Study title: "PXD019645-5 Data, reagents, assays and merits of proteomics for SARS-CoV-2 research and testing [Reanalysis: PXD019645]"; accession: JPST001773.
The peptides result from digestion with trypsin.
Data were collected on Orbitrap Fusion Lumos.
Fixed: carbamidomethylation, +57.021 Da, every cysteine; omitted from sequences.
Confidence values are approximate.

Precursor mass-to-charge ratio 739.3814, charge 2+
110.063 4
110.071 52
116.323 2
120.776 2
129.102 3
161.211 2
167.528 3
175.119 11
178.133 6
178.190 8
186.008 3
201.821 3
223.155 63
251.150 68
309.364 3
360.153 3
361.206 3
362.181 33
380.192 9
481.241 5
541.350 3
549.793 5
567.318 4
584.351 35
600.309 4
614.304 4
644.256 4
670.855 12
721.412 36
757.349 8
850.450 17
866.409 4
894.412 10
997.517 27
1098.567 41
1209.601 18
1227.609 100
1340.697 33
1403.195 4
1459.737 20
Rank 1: HLETFEHPNVVR 0.99
Mods: none | Molecular formula: C66H100N20O19 | Theoretical neutral mass: 1476.7474 Da | Precursor error: +0.6 ppm | Bond coverage: 8 of 11 | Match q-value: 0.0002 | Order not fixed by the main ion series: P8-V11
Fragment annotation:
* 175.12 = y1
* 584.35 = y5
* 721.41 = y6
* 361.21 = y6++
* 850.45 = y7
* 997.52 = y8
* 1098.57 = y9
* 549.79 = y9++
* 1227.61 = y10
* 614.30 = y10++
* 1340.70 = y11
* 670.86 = y11++
* 251.15 = b2
* 380.19 = b3
* 481.24 = b4
* 757.35 = b6
* 894.41 = b7
* 567.32 = y5-NH3
* 1209.60 = y10-H2O
* 362.18 = b3-H2O
* 223.16 = a2
* 866.41 = a7
* 110.07 = immonium H